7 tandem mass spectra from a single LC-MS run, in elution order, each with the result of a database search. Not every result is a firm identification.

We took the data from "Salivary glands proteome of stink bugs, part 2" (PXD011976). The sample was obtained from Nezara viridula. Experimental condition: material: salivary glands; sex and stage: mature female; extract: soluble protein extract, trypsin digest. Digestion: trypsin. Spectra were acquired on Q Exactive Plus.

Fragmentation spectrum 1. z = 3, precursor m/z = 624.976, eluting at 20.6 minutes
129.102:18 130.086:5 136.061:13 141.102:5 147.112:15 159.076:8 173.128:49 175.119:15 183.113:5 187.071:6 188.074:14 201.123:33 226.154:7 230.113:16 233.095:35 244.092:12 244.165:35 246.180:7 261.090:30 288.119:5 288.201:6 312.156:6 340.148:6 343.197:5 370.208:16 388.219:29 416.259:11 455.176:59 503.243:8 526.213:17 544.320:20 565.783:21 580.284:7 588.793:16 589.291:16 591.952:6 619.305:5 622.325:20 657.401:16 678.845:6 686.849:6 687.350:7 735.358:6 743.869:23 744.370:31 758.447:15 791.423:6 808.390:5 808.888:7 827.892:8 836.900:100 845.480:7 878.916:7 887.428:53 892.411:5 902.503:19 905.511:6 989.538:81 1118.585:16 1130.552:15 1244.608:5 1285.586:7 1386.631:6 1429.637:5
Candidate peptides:
- VTGENEITC[+57.0215]RPLN[+0.9840]GSPK 99%
Molecular formula: C77H129N23O29S; Theoretical neutral mass: 1871.9047 Da
Interpreted peaks: {"y1-H2O+": 129.102, "y1-NH3+": 130.086, "y1+": 147.112, "internal TG": 159.076, "a2+": 173.128, "b2-H2O+": 183.113, "internal GE": 187.071, "b2+": 201.123, "y2-H2O+": 226.154, "internal EN": 244.092, "y2+": 244.165, "internal TGE": 288.119, "y4-H2O+": 370.208, "y4+": 388.219, "y5+": 503.243, "y10++": 565.783, "y16+++": 591.952, "precursor-NH3+++": 619.305, "y11++": 622.325, "y12++": 686.849, "y12++ isotope": 687.350, "y13-NH3++": 735.358, "y13++": 743.869, "y13++ isotope": 744.370, "y14++": 808.390, "y14++ isotope": 808.888, "y15-H2O++": 827.892, "y15++": 836.900, "y16-NH3++": 878.916, "y16++": 887.428, "y10+": 1130.552}

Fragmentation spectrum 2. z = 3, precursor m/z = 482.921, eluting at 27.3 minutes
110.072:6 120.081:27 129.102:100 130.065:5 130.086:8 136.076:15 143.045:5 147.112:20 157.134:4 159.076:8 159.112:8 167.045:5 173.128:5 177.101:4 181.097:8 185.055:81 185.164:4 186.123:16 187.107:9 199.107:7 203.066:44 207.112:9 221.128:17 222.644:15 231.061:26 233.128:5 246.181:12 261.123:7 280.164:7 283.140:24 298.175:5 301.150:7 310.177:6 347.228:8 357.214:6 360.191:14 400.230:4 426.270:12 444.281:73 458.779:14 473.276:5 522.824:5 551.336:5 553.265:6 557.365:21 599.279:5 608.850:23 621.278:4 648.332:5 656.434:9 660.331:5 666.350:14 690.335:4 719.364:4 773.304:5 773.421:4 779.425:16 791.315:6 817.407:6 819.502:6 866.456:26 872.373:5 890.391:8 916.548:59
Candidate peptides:
- DDN[+0.9840]GKPYVLPTVK 99%
Molecular formula: C65H103N15O22; Theoretical neutral mass: 1445.7402 Da
Interpreted peaks: {"y1-H2O+": 129.102, "y1-NH3+": 130.086, "Y immonium": 136.076, "y1+": 147.112, "internal PT-H2O": 181.097, "internal GK": 186.123, "internal PT": 199.107, "a2+": 203.066, "y4++": 222.644, "b2+": 231.061, "internal PY-CO": 233.128, "y2+": 246.181, "internal PY": 261.123, "internal PTV-H2O": 280.164, "internal PTV": 298.175, "internal N[+0.9840]GK": 301.150, "y3+": 347.228, "internal PYV": 360.191, "y4-H2O+": 426.270, "y4+": 444.281, "y8++": 458.779, "internal PYVL": 473.276, "y9++": 522.824, "y10++": 551.336, "y5+": 557.365, "y11++": 608.850, "y6+": 656.434, "b7-H2O+": 773.304, "b7+": 791.315, "y7+": 819.502, "b8-H2O+": 872.373, "b8+": 890.391, "y8+": 916.548}

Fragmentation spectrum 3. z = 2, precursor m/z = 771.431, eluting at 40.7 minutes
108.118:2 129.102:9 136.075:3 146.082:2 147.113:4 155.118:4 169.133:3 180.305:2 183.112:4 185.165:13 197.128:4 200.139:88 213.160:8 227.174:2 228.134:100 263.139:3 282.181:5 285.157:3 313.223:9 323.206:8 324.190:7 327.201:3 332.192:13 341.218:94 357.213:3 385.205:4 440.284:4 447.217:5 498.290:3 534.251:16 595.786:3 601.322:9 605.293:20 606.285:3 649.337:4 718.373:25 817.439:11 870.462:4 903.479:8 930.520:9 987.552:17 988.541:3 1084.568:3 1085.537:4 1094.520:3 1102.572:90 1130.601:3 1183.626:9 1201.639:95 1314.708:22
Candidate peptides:
- NLIVN[+0.9840]GLVLASDGQK 99%
Molecular formula: C67H116N18O23; Theoretical neutral mass: 1540.8461 Da
Interpreted peaks: {"y1-H2O+": 129.102, "y1+": 147.113, "internal IV-CO": 185.165, "a2+": 200.139, "internal IV": 213.160, "internal LI": 227.174, "b2+": 228.134, "a3+": 313.223, "b3-H2O+": 323.206, "b3-NH3+": 324.190, "y3+": 332.192, "b3+": 341.218, "internal IVN[+0.9840]G": 385.205, "b4+": 440.284, "y4+": 447.217, "y5+": 534.251, "y12++": 601.322, "y6+": 605.293, "y7+": 718.373, "y8+": 817.439, "y9+": 930.520, "y10+": 987.552, "y11-H2O+": 1084.568, "y11-NH3+": 1085.537, "y11+": 1102.572, "y12-H2O+": 1183.626, "y12+": 1201.639}

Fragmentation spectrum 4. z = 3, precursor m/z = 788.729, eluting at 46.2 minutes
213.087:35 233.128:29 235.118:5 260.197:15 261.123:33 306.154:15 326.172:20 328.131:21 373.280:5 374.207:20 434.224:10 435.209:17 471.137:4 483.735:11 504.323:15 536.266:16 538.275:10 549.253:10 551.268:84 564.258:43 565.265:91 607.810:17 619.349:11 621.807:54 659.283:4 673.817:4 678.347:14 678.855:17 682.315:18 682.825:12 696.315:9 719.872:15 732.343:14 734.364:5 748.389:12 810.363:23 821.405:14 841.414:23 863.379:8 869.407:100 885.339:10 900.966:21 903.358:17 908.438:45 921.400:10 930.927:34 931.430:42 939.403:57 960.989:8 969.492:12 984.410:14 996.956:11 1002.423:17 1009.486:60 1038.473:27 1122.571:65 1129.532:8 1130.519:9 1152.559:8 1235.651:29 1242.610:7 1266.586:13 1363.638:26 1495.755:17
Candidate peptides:
- C[+39.9949]IAVHPAHPYILTSSDDMLIK 70%
Interpreted peaks: {"internal PY-CO": 233.128, "internal HP": 235.118, "y2+": 260.197, "internal PY": 261.123, "internal HPA": 306.154, "b3+": 328.131, "y3+": 373.280, "internal PYI": 374.207, "b8++": 435.209, "b9++": 483.735, "y4+": 504.323, "a5+": 536.266, "b5+": 564.258, "b10++": 565.265, "y5+": 619.349, "b11++": 621.807, "b12++": 678.347, "b13-H2O++": 719.872, "b7+": 732.343, "y13++": 748.389, "y7+": 821.405, "a8+": 841.414, "b8+": 869.407, "y16++": 900.966, "y8+": 908.438, "b17++": 930.927, "b17++ isotope": 931.430, "y17-NH3++": 960.989, "y17++": 969.492, "y9+": 1009.486, "y10+": 1122.571, "b10+": 1129.532, "y11+": 1235.651, "b11+": 1242.610, "y13+": 1495.755}

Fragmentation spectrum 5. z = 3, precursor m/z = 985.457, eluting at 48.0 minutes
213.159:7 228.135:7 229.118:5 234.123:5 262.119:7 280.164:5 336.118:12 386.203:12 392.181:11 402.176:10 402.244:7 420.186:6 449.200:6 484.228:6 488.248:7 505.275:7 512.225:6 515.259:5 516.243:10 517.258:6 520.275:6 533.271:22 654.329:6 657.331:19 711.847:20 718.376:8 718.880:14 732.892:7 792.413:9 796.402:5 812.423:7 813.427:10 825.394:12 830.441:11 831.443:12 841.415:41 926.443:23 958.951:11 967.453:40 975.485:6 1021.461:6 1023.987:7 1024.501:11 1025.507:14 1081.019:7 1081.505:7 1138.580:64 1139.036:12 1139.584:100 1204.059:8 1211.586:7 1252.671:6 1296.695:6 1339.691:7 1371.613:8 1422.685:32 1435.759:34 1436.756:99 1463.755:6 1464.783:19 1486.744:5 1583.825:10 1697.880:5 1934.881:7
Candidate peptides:
- IVDGYMN[+0.9840]NLPNGGWPNWVTGNHDNLR 45%
- IVDGYMNN[+0.9840]LPNGGWPNWVTGNHDNLR 40%
Same sequence; the site is what is uncertain.
Interpreted peaks for the first candidate: {"b2+": 213.159, "internal DGY": 336.118, "y3+": 402.244, "internal PNGGW": 512.225, "y5+": 654.329, "y12++": 711.847, "y7+": 825.394, "y8+": 926.443, "y17-NH3++": 958.951, "y17++": 967.453, "b9+": 1021.461, "y18++": 1023.987, "y9+": 1025.507, "y19++": 1081.019, "y21++": 1204.059, "y10+": 1211.586, "y24++": 1371.613, "y12+": 1422.685}

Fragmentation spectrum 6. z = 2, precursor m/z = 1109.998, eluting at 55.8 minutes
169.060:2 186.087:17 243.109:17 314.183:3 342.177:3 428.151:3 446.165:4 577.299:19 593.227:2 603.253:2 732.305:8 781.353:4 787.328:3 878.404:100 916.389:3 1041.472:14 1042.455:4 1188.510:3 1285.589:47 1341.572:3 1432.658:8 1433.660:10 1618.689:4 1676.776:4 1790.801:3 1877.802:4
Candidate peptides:
- NAGVSN[+0.9840]GWFPFYPPC[+57.0215]TFEK 95%
Molecular formula: C105H139N23O29S; Theoretical neutral mass: 2217.9830 Da
Interpreted peaks: {"b2-NH3+": 169.060, "b2+": 186.087, "b3+": 243.109, "a4+": 314.183, "b4+": 342.177, "internal SN[+0.9840]GW": 446.165, "internal PPC[+57.0215]TFE": 732.305, "y6+": 781.353, "b8+": 787.328, "y7+": 878.404, "b9-H2O+": 916.389, "y8+": 1041.472, "y10+": 1285.589, "y11+": 1432.658, "y11+ isotope": 1433.660, "y14+": 1790.801, "y15+": 1877.802}

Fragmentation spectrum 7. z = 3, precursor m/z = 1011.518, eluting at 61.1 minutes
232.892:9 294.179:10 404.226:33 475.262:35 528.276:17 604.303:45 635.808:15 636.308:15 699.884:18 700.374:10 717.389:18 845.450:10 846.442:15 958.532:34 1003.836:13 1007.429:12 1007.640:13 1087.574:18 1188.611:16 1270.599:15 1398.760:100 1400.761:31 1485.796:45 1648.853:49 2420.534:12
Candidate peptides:
- VSNGGITPDMVQAIYSPLTELQLEATQR at M+1 90%
Molecular formula: C131H215N35O45S; Theoretical neutral mass: 3030.5332 Da
Interpreted peaks: {"y3+": 404.226, "y4+": 475.262, "b6+": 528.276, "y5+": 604.303, "y12++": 699.884, "y6+": 717.389, "y7+": 845.450, "y8+": 958.532, "y9+": 1087.574, "y10+": 1188.611, "b13+": 1270.599, "y12+": 1398.760, "y13+": 1485.796, "y14+": 1648.853}